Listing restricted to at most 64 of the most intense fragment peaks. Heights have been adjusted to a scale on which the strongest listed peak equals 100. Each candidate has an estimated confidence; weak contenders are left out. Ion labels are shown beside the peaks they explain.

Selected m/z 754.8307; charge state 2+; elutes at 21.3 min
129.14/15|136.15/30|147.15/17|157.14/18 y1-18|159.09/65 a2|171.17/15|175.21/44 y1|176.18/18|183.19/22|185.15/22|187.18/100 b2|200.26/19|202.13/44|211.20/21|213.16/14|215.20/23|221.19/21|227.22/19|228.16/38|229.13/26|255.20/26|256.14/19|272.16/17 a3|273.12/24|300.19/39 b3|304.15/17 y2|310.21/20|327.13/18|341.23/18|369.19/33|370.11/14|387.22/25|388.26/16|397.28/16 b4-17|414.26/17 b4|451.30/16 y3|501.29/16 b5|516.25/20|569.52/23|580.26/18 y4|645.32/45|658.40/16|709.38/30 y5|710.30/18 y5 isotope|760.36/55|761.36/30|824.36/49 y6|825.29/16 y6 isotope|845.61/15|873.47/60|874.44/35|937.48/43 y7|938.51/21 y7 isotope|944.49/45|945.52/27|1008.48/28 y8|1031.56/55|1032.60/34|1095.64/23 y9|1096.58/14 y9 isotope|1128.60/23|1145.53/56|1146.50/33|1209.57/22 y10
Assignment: DALNSALDEEM(ox)ER (prob. 0.99)
Mods: oxidation on M11
Elemental formula: C59H97N17O27S
Calculated monoisotopic mass: 1507.6461 Da
Mass error: +0.5 ppm
Explained intensity: 36%
Bond coverage: 11 of 12
Observed mass: 1507.647 Da

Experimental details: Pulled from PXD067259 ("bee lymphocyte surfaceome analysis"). Biological source: Apis mellifera. The sample: material: hemocytes; extract: cell-surface tryptic shaving peptides. Proteolysis was carried out with trypsin. The peptide ions were fragmented by HCD; the mass spectrometer was Orbitrap Exploris 240. Fragment m/z values are accurate only to about 0.5.